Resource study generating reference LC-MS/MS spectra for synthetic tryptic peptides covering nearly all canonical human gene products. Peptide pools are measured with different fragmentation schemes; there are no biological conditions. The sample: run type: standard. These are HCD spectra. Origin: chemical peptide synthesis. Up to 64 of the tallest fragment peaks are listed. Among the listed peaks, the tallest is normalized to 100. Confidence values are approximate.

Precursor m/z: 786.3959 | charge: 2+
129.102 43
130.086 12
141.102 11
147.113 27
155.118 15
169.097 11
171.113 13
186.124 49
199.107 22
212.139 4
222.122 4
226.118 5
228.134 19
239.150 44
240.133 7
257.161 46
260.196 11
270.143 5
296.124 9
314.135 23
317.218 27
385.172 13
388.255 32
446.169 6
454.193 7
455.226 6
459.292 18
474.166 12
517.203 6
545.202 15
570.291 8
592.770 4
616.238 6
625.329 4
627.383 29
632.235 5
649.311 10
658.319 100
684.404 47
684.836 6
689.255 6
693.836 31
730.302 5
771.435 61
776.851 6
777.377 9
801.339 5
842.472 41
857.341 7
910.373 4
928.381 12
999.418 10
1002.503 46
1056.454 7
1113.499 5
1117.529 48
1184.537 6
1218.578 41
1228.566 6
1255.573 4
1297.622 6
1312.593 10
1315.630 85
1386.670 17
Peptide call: GKAPTDC(+57.02)ASGPAAAGIK (99%)
Modifications: carbamidomethylation on C7
Molecular formula: C65H110N20O23S
Cleavages seen: 14 of 16
Precursor neutral mass: 1570.777 Da
Order not fixed by the main ion series: G1-K2, P11-A12
Matched peaks:
658.319: y14(2+)
1315.630: y14
771.435: y9
186.124: b2
1117.529: y12
684.404: y8
1002.503: y11
257.161: b3
239.150: b3-H2O
129.102: y1-H2O
842.472: y10
1218.578: y13
388.255: y4
693.836: y15(2+)
627.383: y7
317.218: y3
147.113: y1
314.135: internal-PTD
199.107: internal-PT
459.292: y5
1386.670: y15
545.202: internal-PTDC(+57.02)A
171.113: internal-GI
385.172: internal-APTD
928.381: b10-NH3
474.166: internal-PTDC(+57.02)
130.086: y1-NH3
169.097: b2-NH3
260.196: y2
649.311: y14-H2O(2+)
1312.593: b15
296.124: internal-PTD-H2O
570.291: b6
240.133: b3-NH3
1297.622: y14-H2O
1184.537: b13
684.836: y15-H2O(2+)
270.143: internal-APT
632.235: internal-PTDC(+57.02)AS
226.118: internal-GPA
1113.499: b12
592.770: b13(2+)
1255.573: b14